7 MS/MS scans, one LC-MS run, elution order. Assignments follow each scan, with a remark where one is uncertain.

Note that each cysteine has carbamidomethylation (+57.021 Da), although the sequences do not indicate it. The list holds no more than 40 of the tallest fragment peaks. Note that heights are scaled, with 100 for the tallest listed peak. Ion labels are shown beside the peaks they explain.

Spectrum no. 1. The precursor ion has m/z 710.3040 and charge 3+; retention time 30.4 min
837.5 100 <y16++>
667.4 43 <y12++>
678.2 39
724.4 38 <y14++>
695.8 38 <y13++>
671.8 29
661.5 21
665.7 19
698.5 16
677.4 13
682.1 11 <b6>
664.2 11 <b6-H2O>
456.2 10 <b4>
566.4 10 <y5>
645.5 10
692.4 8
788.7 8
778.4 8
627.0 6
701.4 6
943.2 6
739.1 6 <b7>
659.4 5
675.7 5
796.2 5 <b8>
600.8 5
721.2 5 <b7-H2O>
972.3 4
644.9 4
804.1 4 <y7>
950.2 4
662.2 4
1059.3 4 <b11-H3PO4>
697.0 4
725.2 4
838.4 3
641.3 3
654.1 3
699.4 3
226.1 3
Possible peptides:
- ETPQPEGGPPS[Phospho]PAGT[Phospho]PPQPK (confidence 0.90)
Modified residues: phosphorylation on S11 and phosphorylation on T15
Formula: C86H135N23O36P2
Monoisotopic mass: 2127.8915 Da
Taxon: Mus musculus

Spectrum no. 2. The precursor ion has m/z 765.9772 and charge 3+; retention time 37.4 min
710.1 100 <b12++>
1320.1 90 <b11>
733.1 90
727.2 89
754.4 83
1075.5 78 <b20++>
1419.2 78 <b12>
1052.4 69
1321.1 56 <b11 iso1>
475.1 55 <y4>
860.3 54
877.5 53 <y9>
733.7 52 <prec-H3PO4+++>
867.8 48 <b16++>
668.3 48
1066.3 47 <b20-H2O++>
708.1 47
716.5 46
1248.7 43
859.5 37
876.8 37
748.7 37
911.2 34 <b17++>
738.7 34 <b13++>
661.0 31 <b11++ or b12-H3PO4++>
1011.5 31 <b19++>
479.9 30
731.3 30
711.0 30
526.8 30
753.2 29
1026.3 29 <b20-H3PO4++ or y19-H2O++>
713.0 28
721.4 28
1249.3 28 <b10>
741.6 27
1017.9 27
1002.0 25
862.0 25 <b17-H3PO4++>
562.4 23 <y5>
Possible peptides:
- LLEDS[Phospho]ES[Phospho]GEEAVGSNGSSLQK (confidence 0.90)
Modified residues: phosphorylation on S5 and phosphorylation on S7
Formula: C86H144N24O45P2
Monoisotopic mass: 2294.9193 Da

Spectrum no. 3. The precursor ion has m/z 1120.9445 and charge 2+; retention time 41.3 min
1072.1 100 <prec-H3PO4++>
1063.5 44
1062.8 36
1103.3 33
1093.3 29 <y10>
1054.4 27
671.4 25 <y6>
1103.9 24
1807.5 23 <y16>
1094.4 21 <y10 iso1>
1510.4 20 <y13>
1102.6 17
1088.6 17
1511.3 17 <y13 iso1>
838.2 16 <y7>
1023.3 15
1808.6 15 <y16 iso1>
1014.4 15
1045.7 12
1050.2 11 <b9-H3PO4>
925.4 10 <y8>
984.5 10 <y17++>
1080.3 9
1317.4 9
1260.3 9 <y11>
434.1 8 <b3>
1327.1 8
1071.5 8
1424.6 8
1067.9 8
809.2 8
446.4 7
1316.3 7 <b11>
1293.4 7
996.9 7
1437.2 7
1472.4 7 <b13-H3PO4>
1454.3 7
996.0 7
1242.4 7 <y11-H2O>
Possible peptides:
- CICPSLSYS[Phospho]PASS[Phospho]PQSSPR (confidence 0.80)
- CICPSLSYS[Phospho]PASSPQSS[Phospho]PR (confidence 0.05)
- CICPSLSYS[Phospho]PAS[Phospho]SPQSSPR (confidence 0.05)
Taxon: Mus musculus

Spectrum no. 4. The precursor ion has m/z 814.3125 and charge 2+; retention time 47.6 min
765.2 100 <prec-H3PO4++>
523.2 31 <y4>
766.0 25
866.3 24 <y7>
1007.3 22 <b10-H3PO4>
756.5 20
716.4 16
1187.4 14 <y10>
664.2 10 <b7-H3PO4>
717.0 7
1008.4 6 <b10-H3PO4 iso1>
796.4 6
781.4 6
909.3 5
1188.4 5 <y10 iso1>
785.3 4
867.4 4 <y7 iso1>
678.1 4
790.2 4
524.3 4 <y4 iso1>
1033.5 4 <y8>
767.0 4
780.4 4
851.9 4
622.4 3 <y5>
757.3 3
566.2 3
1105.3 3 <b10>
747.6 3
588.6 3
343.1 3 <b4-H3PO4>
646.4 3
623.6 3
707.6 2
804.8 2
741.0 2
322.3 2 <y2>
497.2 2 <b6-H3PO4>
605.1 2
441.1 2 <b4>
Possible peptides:
- SGES[Phospho]PGS[Phospho]PFVSNFR (confidence 0.65)
- S[Phospho]GESPGS[Phospho]PFVSNFR (confidence 0.35)

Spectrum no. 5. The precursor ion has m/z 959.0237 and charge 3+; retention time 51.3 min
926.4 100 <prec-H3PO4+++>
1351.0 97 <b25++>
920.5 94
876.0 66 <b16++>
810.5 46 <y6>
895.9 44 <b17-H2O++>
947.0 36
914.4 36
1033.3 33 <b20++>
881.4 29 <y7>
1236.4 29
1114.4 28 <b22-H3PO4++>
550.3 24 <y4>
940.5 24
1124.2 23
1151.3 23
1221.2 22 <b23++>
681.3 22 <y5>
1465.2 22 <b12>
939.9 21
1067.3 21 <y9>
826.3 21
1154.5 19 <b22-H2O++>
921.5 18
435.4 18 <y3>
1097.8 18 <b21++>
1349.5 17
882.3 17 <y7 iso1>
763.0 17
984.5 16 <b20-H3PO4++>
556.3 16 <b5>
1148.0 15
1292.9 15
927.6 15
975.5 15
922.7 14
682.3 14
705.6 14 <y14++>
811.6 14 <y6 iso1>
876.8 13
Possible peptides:
- VQEAQDS[Phospho]DS[Phospho]DTEGGATGGEAEMDFLR (confidence 0.30)
- VQEAQDS[Phospho]DSDTEGGAT[Phospho]GGEAEMDFLR (confidence 0.15)
- VQEAQDS[Phospho]DSDT[Phospho]EGGATGGEAEMDFLR (confidence 0.15)
- VQEAQDSDS[Phospho]DT[Phospho]EGGATGGEAEMDFLR (confidence 0.10)

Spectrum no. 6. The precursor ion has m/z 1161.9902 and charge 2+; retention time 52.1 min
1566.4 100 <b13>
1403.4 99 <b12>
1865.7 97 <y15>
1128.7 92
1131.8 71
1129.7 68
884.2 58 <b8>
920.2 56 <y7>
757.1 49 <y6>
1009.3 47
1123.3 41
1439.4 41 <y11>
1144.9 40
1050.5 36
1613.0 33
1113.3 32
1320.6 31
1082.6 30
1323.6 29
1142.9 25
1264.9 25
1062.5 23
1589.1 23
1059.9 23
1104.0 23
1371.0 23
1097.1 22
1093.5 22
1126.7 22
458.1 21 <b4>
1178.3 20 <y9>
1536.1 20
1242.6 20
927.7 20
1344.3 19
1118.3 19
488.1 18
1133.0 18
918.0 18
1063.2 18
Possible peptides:
- ACLLPETVNM[Oxidation]EEYPYDAEY (confidence 0.90)
Modified residues: oxidation on M10
Formula: C102H147N21O37S2
Monoisotopic mass: 2321.9708 Da
Taxon: Mus musculus

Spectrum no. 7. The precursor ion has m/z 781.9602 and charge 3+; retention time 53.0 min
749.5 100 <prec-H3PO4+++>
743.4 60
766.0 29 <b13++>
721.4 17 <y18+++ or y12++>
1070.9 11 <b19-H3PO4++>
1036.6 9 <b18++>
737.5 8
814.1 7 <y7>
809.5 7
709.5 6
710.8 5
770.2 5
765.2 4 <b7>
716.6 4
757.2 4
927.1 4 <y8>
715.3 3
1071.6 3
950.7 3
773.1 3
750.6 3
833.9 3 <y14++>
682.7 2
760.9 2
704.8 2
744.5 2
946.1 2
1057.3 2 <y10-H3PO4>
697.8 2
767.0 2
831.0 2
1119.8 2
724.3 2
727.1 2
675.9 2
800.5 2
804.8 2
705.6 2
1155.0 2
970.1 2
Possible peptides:
- [Gln->pyro-Glu]-QAPPDWSHMRDIISS[Phospho]DGDS[Phospho]S (confidence 0.50)
- [Gln->pyro-Glu]-QAPPDWSHMRDIISS[Phospho]DGDSS[Phospho] (confidence 0.15)
- [Gln->pyro-Glu]-QAPPDWSHMRDIIS[Phospho]SDGDS[Phospho]S (confidence 0.10)
- [Gln->pyro-Glu]-QAPPDWSHMRDIISSDGDS[Phospho]S[Phospho] (confidence 0.10)
Taxon: Mus musculus

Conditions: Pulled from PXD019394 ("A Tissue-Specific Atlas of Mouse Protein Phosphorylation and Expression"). Derived from Mus musculus. Sample conditions: run type: fraction series; material: testis; extract: phosphopeptides, SCX-IMAC enrichment; fraction: 2. Digest: trypsin. Instrument used: LTQ Orbitrap. Fragmentation used: CID. MS2 resolution: low (0.5 m/z tolerance).